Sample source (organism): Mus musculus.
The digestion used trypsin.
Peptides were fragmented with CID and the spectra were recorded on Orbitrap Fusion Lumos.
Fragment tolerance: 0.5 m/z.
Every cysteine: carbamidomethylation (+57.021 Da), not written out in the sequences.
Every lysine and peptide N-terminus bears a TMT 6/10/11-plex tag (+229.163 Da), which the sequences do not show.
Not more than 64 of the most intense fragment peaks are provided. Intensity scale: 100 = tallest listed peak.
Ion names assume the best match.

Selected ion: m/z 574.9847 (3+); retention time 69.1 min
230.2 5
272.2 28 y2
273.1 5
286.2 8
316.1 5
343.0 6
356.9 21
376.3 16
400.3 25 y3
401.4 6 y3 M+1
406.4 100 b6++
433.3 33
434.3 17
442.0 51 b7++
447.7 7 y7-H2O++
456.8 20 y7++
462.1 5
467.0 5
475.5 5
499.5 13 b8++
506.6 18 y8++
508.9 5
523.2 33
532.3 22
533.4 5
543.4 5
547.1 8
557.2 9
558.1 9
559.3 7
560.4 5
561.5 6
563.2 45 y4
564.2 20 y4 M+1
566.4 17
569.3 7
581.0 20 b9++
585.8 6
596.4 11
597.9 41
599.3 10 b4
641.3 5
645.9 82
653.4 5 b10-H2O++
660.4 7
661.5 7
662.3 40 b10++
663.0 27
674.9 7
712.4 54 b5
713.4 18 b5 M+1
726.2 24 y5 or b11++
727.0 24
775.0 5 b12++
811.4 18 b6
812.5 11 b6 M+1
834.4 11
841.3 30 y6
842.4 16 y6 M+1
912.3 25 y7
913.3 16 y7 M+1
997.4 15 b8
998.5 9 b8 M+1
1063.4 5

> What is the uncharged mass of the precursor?
1721.932 Da, i.e. (m/z − 1.00728) × 3.

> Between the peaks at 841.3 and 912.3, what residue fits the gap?
The spacing comes out at 71.0. That corresponds to alanine (A), residue mass 71.0.

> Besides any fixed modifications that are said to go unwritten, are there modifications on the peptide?
No.

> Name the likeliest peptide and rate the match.
QLAGLVADYYQPR 99%

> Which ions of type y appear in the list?
y2, y3, y4, y6, y7 and y8.